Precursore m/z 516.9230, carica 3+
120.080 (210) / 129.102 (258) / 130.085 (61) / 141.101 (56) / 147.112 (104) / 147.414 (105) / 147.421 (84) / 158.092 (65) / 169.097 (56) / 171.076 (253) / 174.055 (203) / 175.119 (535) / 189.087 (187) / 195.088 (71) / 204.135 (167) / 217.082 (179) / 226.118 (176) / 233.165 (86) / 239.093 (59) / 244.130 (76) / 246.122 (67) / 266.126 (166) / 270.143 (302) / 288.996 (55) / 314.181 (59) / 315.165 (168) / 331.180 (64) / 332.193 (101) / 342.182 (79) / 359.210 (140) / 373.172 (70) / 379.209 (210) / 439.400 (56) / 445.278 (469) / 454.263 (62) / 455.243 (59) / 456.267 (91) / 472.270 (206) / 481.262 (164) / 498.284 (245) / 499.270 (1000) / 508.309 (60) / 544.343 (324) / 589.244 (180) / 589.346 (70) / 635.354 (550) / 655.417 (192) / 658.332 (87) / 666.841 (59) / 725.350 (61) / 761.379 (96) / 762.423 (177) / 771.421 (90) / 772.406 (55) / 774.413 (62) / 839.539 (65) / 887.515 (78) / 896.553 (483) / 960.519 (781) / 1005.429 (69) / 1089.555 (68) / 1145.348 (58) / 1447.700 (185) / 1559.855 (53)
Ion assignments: 147.112: y1, 204.135: y2, 332.193: y3, 445.278: y4, 544.343: y5, 762.423: y6, 960.519: y8, 1089.555: y9, 666.841: y11^2, 1447.700: y12, 217.082: b2, 589.244: b5, 129.102: y1-18, 130.085: y1-17, 314.181: y3-18, 315.165: y3-17, 658.332: y11-17^2, 189.087: a2, 373.172: int(DKE)
First choice: TDDKEPTW[Dioxidation]VLQGK
Assignment confidence: 90%
Modifications: dioxidation on W8 | Chemical formula: C67H105N17O25 | Mass error: +0.3 ppm | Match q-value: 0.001 | Precursor neutral mass: 1547.747 Da | Residues whose order the peaks leave open: D3-K4, P6-T7

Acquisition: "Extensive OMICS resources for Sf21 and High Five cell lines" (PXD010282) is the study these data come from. Organisms in this study: Spodoptera frugiperda and Trichoplusia ni. Recorded for this sample: strain: High Five; material: cells; extract: tryptic peptides, high pH reversed-phase prefractionated; method: MaxQuant Andromeda peak list, HCD FTMS. The protease here was trypsin. Fragment m/z values are singly charged equivalents where a charge could be assigned, and as recorded otherwise.